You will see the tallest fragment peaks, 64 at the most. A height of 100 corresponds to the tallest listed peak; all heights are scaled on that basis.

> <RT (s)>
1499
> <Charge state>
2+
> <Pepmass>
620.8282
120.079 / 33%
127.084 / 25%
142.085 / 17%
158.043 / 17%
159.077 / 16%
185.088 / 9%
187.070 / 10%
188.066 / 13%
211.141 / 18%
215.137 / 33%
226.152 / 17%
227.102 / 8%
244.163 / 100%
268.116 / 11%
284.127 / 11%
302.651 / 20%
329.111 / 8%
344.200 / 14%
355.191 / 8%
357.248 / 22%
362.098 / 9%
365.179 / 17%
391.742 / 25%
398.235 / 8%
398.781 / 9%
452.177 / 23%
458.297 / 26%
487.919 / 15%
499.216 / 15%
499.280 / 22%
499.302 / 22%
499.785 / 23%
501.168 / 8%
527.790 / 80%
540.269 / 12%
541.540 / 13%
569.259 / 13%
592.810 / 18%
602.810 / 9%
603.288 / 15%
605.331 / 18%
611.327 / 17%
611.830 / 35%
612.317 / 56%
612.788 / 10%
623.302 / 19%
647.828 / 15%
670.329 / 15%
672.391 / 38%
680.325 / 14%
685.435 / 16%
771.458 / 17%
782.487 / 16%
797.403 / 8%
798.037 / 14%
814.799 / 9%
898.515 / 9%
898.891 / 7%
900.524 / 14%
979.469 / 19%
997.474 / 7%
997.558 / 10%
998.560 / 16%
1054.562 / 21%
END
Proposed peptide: GEGPEVDVTLPK (90%)
PTMs: none
Theoretical neutral mass: 1239.6347 Da
Error: +5.8 ppm
Explained intensity: 49%
Bond coverage: 7 of 11
Protein: Neuroblast differentiation-associated protein AHNAK (AHNAK, Q09666)
Protein's organism: Homo sapiens
Precursor neutral mass: 1239.642 Da
Peak labels:
y2: 244.163
y10(2+): 527.790
parent-NH3(2+): 612.317
y6: 672.391
parent-H2O(2+): 611.830
int. TL: 215.137
y4: 458.297
b5-H2O: 452.177
y9(2+) isotope: 499.785
y3: 357.248
y9(2+): 499.280
y10: 1054.562
b10-H2O: 979.469
y2-H2O: 226.152
y7: 771.458
a2: 159.077
b6: 569.259
y9: 997.558
b2: 187.070
int. PE: 227.102
b10: 997.474

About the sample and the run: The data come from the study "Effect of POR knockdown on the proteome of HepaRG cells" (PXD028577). The material is from Homo sapiens. Recorded for this sample: strain: HepaRG; material: differentiated HepaRG cells; genotype: vector control. The proteins had been digested by trypsin. The instrument in this experiment was 6550 iFunnel Q-TOF LC/MS.